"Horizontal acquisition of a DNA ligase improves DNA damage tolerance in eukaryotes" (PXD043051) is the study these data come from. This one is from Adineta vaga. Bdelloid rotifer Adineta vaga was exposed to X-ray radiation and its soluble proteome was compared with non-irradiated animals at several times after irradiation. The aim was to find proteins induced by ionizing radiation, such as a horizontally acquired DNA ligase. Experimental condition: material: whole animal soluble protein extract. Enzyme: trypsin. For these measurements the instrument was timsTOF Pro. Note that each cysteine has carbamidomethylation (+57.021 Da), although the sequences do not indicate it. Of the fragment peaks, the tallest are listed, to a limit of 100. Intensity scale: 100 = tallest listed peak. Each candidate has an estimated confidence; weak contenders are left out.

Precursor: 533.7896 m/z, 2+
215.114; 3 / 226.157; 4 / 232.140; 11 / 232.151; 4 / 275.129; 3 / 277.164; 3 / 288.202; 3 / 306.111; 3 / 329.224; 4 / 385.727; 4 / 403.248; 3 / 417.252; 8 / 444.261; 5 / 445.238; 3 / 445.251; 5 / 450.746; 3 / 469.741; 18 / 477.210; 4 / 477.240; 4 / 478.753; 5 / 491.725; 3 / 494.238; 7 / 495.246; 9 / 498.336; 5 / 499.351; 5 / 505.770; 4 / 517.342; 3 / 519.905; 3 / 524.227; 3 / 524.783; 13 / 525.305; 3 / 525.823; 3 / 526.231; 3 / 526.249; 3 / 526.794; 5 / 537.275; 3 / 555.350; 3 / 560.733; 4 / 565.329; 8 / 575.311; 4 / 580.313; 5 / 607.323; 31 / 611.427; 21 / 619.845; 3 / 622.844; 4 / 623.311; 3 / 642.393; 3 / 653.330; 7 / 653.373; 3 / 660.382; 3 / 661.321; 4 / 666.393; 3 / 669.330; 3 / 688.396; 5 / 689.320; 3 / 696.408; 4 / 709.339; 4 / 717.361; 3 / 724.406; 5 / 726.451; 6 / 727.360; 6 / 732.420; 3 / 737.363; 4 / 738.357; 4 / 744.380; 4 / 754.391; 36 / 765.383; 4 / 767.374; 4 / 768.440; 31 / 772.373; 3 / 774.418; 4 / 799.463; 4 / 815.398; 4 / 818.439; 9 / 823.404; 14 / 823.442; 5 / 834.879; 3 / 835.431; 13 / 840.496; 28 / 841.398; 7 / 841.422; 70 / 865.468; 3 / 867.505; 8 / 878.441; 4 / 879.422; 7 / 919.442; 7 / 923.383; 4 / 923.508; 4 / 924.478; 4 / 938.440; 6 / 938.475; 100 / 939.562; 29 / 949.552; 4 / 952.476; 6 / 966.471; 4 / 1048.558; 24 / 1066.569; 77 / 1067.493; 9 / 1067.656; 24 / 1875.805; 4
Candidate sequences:
1. KPSFIFDGR (weak, 50%)
2. KPSFLFDGR (weak, 50%)
I/L variants: identical fragment masses.
Labelled peaks (top candidate): 215.114 = y(2)-NH3, 226.157 = b(2), 232.140 = y(2), 469.741 = y(8)++, 477.210 = y(4)-NH3, 494.238 = y(4), 524.783 = precursor-H2O++, 607.323 = y(5), 737.363 = y(6)-NH3, 754.391 = y(6), 823.404 = y(7)-H2O, 835.431 = b(7), 841.422 = y(7), 938.475 = y(8), 1066.569 = precursor